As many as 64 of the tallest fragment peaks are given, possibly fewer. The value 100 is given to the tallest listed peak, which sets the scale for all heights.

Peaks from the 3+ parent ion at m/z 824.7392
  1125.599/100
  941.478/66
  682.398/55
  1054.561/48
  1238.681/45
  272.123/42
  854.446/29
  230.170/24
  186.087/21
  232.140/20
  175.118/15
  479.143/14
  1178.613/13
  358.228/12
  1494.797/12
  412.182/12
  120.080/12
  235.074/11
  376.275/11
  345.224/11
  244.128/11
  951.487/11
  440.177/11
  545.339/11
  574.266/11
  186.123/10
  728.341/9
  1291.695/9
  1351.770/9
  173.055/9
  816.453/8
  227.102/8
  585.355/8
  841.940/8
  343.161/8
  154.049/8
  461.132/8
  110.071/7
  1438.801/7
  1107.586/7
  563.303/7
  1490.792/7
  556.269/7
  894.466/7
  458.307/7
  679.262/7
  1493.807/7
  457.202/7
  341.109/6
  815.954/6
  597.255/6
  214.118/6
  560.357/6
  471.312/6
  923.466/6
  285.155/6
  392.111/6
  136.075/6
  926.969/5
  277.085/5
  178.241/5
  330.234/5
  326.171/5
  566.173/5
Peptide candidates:
#1 DGVANVSM[+15.9949]EDSLIALSGDHSIIGR	99%
Calculated mass: 2471.1962 Da | Error: -0.2 ppm | Residues the ladder does not order: D1-G2, S7-M8, E9-D10, G17-D18
Annotation: 110.071 = imm. H | 173.055 = b2 | 175.118 = y1 | 186.087 = int(AN) | 186.123 = int(NV-CO) | 214.118 = int(NV) | 232.140 = y2 | 235.074 = int(SM[+15.9949]) | 244.128 = a3 | 272.123 = b3 | 277.085 = int(M[+15.9949]E) | 285.155 = int(VAN) | 343.161 = b4 | 345.224 = y3 | 392.111 = int(M[+15.9949]ED) | 440.177 = b5-NH3 | 457.202 = b5 | 458.307 = y4 | 479.143 = int(SM[+15.9949]ED) | 545.339 = y5 | 556.269 = b6 | 563.303 = y11^2 | 682.398 = y6 | 841.940 = y16^2 | 854.446 = y8 | 923.466 = y9-H2O | 941.478 = y9 | 1054.561 = y10 | 1107.586 = y11-H2O | 1125.599 = y11 | 1238.681 = y12 | 1351.770 = y13 | 1438.801 = y14

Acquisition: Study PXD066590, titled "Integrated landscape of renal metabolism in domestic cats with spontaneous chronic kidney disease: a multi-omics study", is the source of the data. This one is from Felis catus. Recorded for this sample: material: kidney cortex. The digesting enzyme was trypsin. Spectrometer: Orbitrap Fusion Lumos.